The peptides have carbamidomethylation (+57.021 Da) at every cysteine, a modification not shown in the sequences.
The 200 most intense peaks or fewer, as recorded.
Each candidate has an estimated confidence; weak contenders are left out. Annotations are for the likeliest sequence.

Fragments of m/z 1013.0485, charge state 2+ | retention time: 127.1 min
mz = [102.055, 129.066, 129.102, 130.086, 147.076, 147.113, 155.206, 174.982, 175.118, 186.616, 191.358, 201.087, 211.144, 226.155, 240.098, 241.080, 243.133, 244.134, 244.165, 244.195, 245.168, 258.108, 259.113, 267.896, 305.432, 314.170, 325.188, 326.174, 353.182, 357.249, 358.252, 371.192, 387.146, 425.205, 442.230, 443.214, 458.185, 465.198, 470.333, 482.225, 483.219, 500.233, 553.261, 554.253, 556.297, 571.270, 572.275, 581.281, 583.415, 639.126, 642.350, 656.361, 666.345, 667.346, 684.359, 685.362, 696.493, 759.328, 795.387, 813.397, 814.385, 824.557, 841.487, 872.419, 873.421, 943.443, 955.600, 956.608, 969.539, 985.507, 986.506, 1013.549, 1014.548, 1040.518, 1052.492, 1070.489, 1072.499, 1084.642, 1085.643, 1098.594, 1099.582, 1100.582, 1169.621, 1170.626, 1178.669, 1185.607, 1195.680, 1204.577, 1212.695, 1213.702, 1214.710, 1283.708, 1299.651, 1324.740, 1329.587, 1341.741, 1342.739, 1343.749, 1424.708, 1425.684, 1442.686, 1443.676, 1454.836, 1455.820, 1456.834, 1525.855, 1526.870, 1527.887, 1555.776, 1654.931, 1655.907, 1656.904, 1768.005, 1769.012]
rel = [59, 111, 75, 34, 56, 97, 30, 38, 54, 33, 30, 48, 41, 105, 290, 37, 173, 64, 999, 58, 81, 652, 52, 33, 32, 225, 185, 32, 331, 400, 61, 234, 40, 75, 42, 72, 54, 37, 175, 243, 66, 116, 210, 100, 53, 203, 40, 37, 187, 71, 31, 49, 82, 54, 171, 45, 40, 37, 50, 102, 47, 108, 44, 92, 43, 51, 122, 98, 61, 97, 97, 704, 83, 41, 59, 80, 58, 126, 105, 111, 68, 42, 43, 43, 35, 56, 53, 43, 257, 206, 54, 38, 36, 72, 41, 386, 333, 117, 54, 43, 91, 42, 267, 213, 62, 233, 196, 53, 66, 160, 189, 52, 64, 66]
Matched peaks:
ion	m/z
y1 +K	147.113
y2 +P	244.165
y3 +L	357.249
y4 +L	470.333
y5 +L	583.415
y6 +I	696.493
y7 +Q	824.557
y8 +M	955.600
y9 +E	1084.642
y10 +Q	1212.695
y11 +E	1341.741
y12 +L	1454.836
y13 +A	1525.855
y14 +E	1654.931
y15 +I	1768.005
b2 +EQ	258.108
b3 +I	371.192
b4 +E	500.233
b5 +A	571.270
b6 +L	684.359
b7 +E	813.397
b9 +QE	1070.489
b11 +MQ	1329.587
b12 +I	1442.686
b13 +L	1555.776
y1-H2O	129.102
y1-NH3	130.086
y2-H2O	226.155
y10-NH3	1195.680
b2-H2O	240.098
b2-NH3	241.080
b3-H2O	353.182
b4-H2O	482.225
b5-H2O	553.261
b5-NH3	554.253
b6-H2O	666.345
b7-H2O	795.387
b9-H2O	1052.492
a1	102.055
a6	656.361
int. EA	201.087
int. LP	211.144
int. IE	243.133
int. IEA	314.170
int. QIEA	442.230
int. EALE	443.214
int. IE isotope	244.134
y2 isotope	245.168
b2 isotope	259.113
y3 isotope	358.252
b5 isotope	572.275
b6-H2O isotope	667.346
b6 isotope	685.362
y8 isotope	956.608
y9 isotope	1085.643
y10 isotope	1213.702
y10 2nd isotope	1214.710
y11 isotope	1342.739
y11 2nd isotope	1343.749
y13 isotope	1526.870
y15 isotope	1769.012
Candidate sequences:
* EQIEALEQEMQILLLPK (very strong, 99%)
Bond coverage: 15 of 16
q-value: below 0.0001
Measured neutral mass: 2024.082 Da
Order not fixed by the main ion series: E1-Q2

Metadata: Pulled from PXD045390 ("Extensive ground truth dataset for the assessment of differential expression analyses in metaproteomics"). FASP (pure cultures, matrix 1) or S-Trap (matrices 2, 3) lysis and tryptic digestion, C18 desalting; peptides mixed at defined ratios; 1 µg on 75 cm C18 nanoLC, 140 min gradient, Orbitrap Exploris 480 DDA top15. Enzyme: trypsin. Instrument and fragmentation method: Orbitrap Exploris 480, HCD.